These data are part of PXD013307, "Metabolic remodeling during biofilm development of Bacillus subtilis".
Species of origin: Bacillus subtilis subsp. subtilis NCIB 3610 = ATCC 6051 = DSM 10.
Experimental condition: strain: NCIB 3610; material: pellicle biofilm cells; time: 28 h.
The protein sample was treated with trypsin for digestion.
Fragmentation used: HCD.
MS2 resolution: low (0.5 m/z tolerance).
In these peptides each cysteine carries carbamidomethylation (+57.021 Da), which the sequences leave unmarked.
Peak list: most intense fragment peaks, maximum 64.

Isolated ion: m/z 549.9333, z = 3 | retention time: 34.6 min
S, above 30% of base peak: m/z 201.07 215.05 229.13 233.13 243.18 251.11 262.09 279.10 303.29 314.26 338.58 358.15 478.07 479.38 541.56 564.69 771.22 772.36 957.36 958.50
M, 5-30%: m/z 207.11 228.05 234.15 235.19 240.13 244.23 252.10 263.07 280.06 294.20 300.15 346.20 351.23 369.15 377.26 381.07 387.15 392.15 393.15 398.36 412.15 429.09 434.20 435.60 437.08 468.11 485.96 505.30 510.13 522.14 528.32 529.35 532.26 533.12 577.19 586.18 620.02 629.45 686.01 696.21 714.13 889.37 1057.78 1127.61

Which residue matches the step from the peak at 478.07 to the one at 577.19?
gap=99.12; residue=valine (V); residue mass=99.07

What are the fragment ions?
y2 +DK: 262.09
y4 +TD: 478.07
y5 +V: 577.19
y6 +H: 714.13
y7 +G: 771.22
y8++ +V: 435.60
y9 +S: 957.36
y9++: 479.38
y11 +AV: 1127.61
y11++: 564.69
b2 +YD: 279.10
b3 +L: 392.15
b9++: 468.11
b11++ +HV: 586.18
y6-H2O: 696.21
a2: 251.11
y7-H2O++ or y3: 377.26

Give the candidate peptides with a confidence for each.
YDLEAVSVGHVTDDK (99%)